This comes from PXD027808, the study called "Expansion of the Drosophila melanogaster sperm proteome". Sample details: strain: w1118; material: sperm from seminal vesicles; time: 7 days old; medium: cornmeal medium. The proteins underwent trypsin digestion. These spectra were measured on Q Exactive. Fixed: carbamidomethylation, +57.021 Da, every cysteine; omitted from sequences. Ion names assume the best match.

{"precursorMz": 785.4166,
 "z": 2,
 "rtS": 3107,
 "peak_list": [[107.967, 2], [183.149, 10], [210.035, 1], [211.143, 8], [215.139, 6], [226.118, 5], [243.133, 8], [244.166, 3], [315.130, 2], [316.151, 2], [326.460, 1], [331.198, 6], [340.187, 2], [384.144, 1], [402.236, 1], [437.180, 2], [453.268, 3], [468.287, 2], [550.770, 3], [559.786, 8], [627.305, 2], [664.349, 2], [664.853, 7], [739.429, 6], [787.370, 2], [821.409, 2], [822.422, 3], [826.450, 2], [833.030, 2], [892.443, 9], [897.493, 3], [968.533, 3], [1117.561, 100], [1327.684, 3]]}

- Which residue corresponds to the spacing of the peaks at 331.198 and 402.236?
  A residue mass of 71.037, that of alanine (A), matches the observed gap of 71.038.

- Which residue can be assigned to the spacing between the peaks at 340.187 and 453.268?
  Subtraction gives 113.081, which matches the residue mass of leucine or isoleucine (L/I) (113.084).

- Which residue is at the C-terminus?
  K (lysine).

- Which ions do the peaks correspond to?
  331.198: y3 | 402.236: y4 | 821.409: y7 | 892.443: y8 | 1117.561: y10 | 1327.684: y12 | 664.349: y12++ | 243.133: b2 | 340.187: b3 | 453.268: b4 | 550.770: y10-NH3++ | 215.139: a2 | 183.149: int(PL-CO) | 211.143: int(PL) | 226.118: int(PQ)

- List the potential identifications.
  1) IEPLPQAYQQAPSK [99%]

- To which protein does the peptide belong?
  AT12234p (CG2164, Q8IHD6), residues 448 to 461.

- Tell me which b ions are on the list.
  b2, b3 and b4.